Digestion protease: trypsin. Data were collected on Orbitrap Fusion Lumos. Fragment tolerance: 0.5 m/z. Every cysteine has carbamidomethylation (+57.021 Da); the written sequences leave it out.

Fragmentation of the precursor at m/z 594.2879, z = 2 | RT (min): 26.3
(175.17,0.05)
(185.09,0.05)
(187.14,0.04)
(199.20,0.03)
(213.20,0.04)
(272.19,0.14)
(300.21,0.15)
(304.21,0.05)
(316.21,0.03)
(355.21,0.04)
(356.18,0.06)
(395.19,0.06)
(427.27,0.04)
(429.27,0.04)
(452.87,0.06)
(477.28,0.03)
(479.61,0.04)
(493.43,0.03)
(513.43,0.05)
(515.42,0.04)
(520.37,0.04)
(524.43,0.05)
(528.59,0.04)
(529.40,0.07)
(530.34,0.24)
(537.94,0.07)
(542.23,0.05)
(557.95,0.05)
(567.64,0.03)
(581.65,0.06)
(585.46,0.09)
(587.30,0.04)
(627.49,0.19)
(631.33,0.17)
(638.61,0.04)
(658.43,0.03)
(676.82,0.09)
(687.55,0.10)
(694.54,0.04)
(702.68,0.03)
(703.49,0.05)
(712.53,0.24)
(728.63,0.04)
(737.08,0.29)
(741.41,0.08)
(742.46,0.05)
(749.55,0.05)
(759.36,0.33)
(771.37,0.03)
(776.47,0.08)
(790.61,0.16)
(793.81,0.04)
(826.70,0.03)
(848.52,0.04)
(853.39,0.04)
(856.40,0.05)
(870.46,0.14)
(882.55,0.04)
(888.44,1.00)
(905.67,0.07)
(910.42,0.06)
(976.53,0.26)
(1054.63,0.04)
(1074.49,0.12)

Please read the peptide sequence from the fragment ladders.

At charge 2+, a precursor m/z of 594.2879 gives a neutral mass of 1186.561 Da.

y ladder (C-terminus first), start = water + proton (19.018):
y1 175.17: +156.15 = R
y2 304.21: +129.04 = E
y4 530.34: +226.13 = a gap consistent with E + P, or L/I + L/I
y5 631.33: +100.99 = T
y6 759.36: +128.03 = K/Q
y7 888.44: +129.08 = E
y8 1074.49: +186.05 = W
Delta (MH+ - last y): 113.08 = L/I

The b ladder begins at 1.007 (a proton) and is read from the N-terminus:
b2 300.21: +299.20 = a gap consistent with L/I + W
b3 429.27: +129.06 = E
b5 658.43: +229.16 = a gap consistent with D + N, or K/Q + T

Reading, N- to C-terminus: LWE(K/Q)T(226.13 Da)ER (unresolved stretches are given as masses). L is written for L/I.

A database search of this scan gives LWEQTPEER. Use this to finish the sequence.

PE weighs 226.095, for the gap of 226.13.
Peptide mass: 1186.562 Da (calculated).

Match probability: 99%
Explained peaks: 175.17 is y1 | 304.21 is y2 | 530.34 is y4 | 631.33 is y5 | 316.21 is y5^2 | 759.36 is y6 | 888.44 is y7 | 1074.49 is y8 | 300.21 is b2 | 429.27 is b3 | 658.43 is b5 | 741.41 is y6-18 | 870.46 is y7-18 | 272.19 is a2 | 585.46 is prec-18^2